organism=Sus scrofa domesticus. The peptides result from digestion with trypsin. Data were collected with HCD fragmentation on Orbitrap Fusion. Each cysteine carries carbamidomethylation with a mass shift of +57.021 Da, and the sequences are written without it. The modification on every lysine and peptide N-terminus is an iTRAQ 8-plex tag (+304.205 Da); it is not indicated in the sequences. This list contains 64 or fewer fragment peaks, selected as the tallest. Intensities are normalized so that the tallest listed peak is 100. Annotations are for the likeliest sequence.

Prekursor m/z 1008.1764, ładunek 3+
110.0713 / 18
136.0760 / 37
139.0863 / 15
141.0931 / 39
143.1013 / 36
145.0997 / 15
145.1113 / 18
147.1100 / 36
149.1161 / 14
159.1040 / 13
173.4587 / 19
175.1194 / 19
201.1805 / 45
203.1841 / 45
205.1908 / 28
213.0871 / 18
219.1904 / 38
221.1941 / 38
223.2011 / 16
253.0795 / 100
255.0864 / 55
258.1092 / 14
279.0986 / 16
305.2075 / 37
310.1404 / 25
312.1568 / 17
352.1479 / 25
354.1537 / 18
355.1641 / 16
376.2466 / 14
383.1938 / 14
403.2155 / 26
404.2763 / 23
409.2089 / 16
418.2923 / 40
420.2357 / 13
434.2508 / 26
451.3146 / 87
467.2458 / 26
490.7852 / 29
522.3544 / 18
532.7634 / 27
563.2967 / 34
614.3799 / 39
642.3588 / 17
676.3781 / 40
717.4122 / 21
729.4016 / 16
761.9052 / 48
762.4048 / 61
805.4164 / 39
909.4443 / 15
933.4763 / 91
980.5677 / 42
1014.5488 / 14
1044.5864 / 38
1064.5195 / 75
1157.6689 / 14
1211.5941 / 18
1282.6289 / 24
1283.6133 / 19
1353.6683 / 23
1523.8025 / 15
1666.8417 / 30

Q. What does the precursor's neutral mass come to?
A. Result 3021.507 Da; calc: (m/z − 1.00728) × 3.

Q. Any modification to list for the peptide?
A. No.

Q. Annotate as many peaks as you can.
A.
- 451.3146: y1 +K
- 614.3799: y2 +Y
- 729.4016: y3 +D
- 761.9052: y11++
- 434.2508: b1 +E
- 563.2967: b2 +E
- 676.3781: b3 +I
- 805.4164: b4 +E
- 933.4763: b5 +Q
- 1064.5195: b6 +M
- 1211.5941: b7 +F
- 1282.6289: b8 +A
- 1353.6683: b9 +A
- 310.1404: int(PPD)
- 312.1568: int(PDV)
- 409.2089: int(PPDV)
- 136.0760: Y immonium
- 762.4048: y11++ M+1

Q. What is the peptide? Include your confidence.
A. EEIEQMFAAFPPDVTGNLDYK
Posterior probability: 0.99

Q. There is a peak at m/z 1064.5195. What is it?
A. It is b6 at m/z 1064.5195: the first 6 residues (EEIEQM), charge 1+.

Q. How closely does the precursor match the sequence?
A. Error in ppm: -6.0 (calculated m/z 1008.1824).

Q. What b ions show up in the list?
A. b1, b2, b3, b4, b5, b6, b7, b8 and b9.